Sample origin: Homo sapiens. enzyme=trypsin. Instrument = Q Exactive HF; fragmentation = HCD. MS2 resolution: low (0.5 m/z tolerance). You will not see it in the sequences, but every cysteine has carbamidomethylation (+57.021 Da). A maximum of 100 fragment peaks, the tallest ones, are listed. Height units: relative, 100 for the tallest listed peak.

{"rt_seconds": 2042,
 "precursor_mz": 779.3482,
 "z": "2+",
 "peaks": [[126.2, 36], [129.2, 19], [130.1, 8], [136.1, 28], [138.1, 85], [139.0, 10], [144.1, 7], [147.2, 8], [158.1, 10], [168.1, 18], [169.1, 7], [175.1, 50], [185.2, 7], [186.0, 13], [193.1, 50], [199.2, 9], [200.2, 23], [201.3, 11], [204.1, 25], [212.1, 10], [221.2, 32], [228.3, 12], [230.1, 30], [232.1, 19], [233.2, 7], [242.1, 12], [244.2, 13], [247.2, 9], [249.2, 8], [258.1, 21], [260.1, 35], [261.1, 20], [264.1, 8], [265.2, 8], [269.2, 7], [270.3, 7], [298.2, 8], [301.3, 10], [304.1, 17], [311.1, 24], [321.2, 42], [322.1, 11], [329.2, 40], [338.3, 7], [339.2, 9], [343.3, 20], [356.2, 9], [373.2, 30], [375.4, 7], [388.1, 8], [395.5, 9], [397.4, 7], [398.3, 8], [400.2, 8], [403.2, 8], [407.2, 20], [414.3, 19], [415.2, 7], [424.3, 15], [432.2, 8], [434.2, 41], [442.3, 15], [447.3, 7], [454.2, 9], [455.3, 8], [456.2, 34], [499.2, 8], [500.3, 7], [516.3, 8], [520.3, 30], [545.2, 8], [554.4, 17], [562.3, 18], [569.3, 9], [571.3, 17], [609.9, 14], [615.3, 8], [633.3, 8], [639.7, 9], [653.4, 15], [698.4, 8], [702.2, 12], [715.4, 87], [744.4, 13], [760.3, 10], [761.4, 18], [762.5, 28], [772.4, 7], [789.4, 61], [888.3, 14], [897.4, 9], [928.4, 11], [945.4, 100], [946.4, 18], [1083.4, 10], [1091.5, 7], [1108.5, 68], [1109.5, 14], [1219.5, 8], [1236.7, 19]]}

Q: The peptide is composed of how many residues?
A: A total of 13 residues.

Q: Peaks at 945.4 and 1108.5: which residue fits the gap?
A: Taking the difference yields 163.1, in agreement with tyrosine (Y), residue mass 163.1.

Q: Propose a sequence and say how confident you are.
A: GYTQYGVSMHCVR (very strong, 99%)

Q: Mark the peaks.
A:
136.1	imm. Y
158.1	y1-17
175.1	y1
193.1	a2
221.2	b2
304.1	b3-18
432.2	b4-18
434.2	y3
571.3	y4
702.2	y5
772.4	y6-17
789.4	y6
888.3	y7
928.4	y8-17
945.4	y8
946.4	y8 13C
1091.5	y9-17
1108.5	y9
1109.5	y9 13C
1236.7	y10

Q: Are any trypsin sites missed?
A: None.

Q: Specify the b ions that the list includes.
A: b2.